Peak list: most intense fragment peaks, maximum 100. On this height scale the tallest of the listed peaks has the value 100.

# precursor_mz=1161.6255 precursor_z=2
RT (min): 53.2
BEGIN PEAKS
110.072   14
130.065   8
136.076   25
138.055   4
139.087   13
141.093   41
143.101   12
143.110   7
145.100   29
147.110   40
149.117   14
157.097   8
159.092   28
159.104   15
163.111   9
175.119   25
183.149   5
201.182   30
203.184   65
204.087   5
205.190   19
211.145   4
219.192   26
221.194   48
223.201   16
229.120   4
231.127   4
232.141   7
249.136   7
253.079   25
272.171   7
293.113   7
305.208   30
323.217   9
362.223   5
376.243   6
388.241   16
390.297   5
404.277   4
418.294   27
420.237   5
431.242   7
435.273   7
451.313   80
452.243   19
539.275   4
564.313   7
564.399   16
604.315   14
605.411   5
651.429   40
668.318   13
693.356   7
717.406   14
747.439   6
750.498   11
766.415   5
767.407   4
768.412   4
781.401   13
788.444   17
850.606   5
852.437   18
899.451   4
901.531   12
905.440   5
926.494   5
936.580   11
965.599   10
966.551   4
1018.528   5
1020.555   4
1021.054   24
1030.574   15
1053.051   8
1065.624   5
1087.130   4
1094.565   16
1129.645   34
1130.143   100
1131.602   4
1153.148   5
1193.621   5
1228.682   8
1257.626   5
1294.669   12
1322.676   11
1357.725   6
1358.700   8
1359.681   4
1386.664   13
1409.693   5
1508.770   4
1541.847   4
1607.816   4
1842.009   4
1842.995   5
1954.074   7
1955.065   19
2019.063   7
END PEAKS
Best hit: (+304.21)-M(+15.99)SELALEYEWVSIK(+304.21), 0.99
Formula: C92[13C]14H168N22[15N]2O31S | Monoisotopic mass: 2321.2438 Da | Cleavages seen: 13 of 13 | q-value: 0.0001 | Organism: Penaeus vannamei | Order not shown by the fragments: none
Peak annotations:
mz,ion
451.313,y1
651.429,y3
159.092,W immonium
136.076,Y immonium
452.243,b1
852.437,b5
788.444,b5-CH4SO
564.399,y2
1094.565,b7
717.406,b4-CH4SO
1386.664,b9
668.318,b3
781.401,b4
750.498,y4
936.580,y5
1322.676,b9-CH4SO
1228.682,y7
1357.725,y8
1065.624,y6
1193.621,b8-CH4SO
1257.626,b8
539.275,b2
1607.816,b11-CH4SO
1541.847,y10

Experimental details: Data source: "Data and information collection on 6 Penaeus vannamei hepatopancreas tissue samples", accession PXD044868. The sample originates from Penaeus vannamei. Sample conditions: material: hepatopancreas; treatment: white spot syndrome virus infection; time: 12 h post infection. The digestion used trypsin. Measured on Q Exactive HF.